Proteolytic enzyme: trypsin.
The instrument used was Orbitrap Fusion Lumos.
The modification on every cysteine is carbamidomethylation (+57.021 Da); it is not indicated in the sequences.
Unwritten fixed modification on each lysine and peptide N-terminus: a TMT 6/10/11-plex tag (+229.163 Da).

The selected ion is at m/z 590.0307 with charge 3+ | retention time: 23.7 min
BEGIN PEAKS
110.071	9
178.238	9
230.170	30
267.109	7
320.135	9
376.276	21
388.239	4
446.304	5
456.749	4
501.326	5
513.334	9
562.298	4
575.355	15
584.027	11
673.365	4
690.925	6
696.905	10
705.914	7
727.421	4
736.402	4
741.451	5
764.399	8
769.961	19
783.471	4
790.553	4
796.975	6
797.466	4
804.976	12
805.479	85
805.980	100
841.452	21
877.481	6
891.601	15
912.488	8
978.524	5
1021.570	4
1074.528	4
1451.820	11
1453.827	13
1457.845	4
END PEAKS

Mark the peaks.
376.276 [y1 +K], 790.553 [y3 +GK], 891.601 [y4 +T], 446.304 [y4^2], 690.925 [y9^2], 741.451 [y10^2 +T], 388.239 [b2 +GT], 562.298 [b4 +SS], 764.399 [b6 +TT], 877.481 [b7 +I], 978.524 [b8 +T], 696.905 [b10^2 +GK], 736.402 [a6], 584.027 [precursor-H2O^3], 230.170 [intact tag]

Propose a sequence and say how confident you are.
GTSSTTITGKK
Probability correct: 0.99

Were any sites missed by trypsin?
The peptide has 1, after K10.

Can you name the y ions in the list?
y1, y3, y4, y9 and y10.

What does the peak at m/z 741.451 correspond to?
m/z 741.451, ion y10^2, the last 10 residues (TSSTTITGKK), charge 2+.